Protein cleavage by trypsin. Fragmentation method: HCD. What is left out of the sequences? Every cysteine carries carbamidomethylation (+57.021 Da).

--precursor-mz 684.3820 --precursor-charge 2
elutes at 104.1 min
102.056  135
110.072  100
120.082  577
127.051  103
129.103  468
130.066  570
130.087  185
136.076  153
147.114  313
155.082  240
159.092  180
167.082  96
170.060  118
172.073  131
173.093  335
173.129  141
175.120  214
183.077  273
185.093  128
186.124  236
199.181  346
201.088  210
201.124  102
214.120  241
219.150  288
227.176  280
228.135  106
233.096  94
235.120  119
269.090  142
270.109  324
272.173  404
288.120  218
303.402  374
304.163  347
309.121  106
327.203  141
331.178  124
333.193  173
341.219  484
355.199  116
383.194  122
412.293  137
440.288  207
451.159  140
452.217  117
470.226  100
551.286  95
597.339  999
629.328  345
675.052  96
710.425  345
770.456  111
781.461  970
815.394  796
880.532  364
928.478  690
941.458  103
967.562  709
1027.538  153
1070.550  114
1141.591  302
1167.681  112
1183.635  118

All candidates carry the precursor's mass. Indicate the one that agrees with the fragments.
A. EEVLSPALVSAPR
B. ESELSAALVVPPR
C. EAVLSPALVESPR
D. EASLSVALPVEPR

Answer: D

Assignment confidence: 99%
Peak annotations:
102.056: a1
173.093: a2
175.120: y1
183.077: b2-H2O
201.088: b2
270.109: b3-H2O
272.173: y2
288.120: b3
383.194: b4-H2O
470.226: b5-H2O
597.339: y5
710.425: y6
781.461: y7
880.532: y8
1167.681: y11